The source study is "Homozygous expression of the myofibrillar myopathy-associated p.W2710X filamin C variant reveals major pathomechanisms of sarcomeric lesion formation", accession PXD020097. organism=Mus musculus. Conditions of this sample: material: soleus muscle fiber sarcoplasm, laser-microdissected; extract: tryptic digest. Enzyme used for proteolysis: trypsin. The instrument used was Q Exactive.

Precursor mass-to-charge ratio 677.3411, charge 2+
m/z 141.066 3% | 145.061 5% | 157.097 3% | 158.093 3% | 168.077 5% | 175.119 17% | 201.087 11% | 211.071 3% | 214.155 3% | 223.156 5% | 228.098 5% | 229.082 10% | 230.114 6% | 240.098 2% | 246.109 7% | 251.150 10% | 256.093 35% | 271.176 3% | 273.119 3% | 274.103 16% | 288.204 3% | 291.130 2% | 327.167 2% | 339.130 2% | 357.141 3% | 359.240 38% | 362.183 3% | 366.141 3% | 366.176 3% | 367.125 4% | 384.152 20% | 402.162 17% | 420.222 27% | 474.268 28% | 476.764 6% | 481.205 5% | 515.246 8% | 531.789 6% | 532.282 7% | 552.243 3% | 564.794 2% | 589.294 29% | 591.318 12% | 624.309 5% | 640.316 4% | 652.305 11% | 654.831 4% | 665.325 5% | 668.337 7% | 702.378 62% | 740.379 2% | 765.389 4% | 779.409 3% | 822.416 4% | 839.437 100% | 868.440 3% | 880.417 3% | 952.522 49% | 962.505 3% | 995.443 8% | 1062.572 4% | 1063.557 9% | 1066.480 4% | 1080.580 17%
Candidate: [+57.0215]-DTQLHLDDALR (85%)
Mods: carbamidomethylation on the N-terminus; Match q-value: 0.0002; Neutral mass: 1352.668 Da; Residues whose order the peaks leave open: none
Peaks accounted for: 839.437 y7, 702.378 y6, 952.522 y8, 359.240 y3, 256.093 b2-18, 589.294 y5, 474.268 y4, 420.222 y7^2, 384.152 b3-18, 175.119 y1, 402.162 b3, 1080.580 y9, 274.103 b2, 591.318 y10^2, 652.305 b5, 251.150 internal LH, 1063.557 y9-17, 515.246 b4, 995.443 b8, 532.282 y9-17^2, 246.109 a2, 668.337 parent-18^2, 230.114 internal TQ, 531.789 y9-18^2, 476.764 y8^2, 223.156 internal LH-28, 624.309 a5, 481.205 internal HLDD, 145.061 a1, 1066.480 b9, 1062.572 y9-18, 765.389 b6, 822.416 y7-17, 271.176 y2-17, 158.093 y1-17, 880.417 b7, 288.204 y2, 366.176 internal HLD